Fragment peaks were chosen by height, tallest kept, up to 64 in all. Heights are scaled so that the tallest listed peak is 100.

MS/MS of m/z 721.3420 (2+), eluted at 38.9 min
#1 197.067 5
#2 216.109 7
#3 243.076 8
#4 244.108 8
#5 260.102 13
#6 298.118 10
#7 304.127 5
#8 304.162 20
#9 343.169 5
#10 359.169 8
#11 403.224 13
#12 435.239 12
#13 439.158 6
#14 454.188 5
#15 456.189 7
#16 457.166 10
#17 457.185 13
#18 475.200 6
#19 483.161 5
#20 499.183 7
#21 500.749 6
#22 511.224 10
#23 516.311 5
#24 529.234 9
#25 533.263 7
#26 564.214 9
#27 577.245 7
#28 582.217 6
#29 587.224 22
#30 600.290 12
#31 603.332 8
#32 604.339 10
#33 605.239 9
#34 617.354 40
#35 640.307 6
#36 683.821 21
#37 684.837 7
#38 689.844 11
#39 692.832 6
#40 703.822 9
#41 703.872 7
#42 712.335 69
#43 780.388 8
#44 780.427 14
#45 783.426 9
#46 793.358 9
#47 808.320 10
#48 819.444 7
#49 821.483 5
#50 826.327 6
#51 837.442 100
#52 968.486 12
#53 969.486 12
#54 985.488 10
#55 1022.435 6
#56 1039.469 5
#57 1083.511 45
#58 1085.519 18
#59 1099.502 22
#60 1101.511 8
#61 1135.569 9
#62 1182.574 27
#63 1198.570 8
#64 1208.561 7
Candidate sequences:
* GW(+15.99)VDMGYTIVER (strong, 95%)
Molecular formula: C64H96N16O20S | Precursor mass error: -0.9 ppm | Bonds covered: 10 of 11 | Taxon: Mycobacterium phage
Matched peaks: b2 (260.102); y2 (304.162); b3 (359.169); y3 (403.224); b4-18 (456.189); y4 (516.311); y9-18^2 (533.263); a5 (577.245); b5-18 (587.224); b5 (605.239); y5 (617.354); y11-18^2 (683.821); y11^2 (692.832); precursor-18^2 (712.335); y6 (780.427); y7-18 (819.444); y7 (837.442); y8 (968.486); y8 M+1 (969.486); b9 (1039.469); y9 (1083.511); y10 (1182.574)

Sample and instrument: Species sampled: Mycobacterium phage Bxb1. The sample: material: purified phage particles; extract: SDS lysate, S-trap tryptic digest. Digestion: trypsin. Spectra from timsTOF Pro 2.